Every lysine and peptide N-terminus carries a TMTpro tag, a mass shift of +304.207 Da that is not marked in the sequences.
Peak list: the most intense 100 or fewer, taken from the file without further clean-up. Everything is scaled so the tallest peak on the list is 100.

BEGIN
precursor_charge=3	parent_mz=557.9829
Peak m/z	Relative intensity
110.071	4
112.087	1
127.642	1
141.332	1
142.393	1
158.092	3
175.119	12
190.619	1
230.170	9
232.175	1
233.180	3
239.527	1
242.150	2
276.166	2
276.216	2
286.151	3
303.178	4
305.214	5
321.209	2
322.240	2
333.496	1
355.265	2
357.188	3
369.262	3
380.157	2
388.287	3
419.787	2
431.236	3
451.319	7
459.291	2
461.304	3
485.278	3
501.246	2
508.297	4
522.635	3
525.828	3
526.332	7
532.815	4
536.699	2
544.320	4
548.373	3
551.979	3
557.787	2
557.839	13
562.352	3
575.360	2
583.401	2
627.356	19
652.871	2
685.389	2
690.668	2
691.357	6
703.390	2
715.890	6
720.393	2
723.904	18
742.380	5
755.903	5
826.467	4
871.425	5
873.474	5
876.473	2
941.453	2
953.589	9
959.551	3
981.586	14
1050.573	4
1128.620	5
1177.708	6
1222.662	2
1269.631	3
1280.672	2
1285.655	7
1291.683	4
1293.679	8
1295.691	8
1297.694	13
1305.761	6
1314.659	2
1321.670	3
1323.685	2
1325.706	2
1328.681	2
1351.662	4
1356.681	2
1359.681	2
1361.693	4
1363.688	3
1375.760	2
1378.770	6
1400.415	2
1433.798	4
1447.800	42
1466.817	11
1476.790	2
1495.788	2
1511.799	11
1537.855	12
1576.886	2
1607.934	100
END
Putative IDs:
1) KEDM[Oxidation]LQQR | 90%
Share of listed intensity explained: 21%
Source protein: Rho guanine nucleotide exchange factor 18 (Arhgef18, Q6P9R4)
Measured neutral mass: 1670.927 Da
Annotated peaks: imm(R-17) (112.09) | y1-17 (158.09) | y1 (175.12) | y2-17 (286.15) | y2 (303.18) | intact tag (305.21) | b1^2 (369.26) | y3 (431.24) | y4 (544.32) | precursor-18^3 (551.98) | y5-64 (627.36) | b6^2 (685.39) | y5 (691.36) | y6-64 (742.38) | y7-64 (871.43) | a3 (953.59) | b3 (981.59) | b4 (1128.62) | b5-64 (1177.71) | b6-64 (1305.76)

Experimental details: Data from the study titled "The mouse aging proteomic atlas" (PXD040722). The analysed material came from Mus musculus. Experimental condition: strain: C57BL/6J; genotype: wild type; mixed in run: ages 6, 15, 24 and 30 months. The protein sample was treated with trypsin for digestion. MS instrument: Orbitrap Fusion Lumos.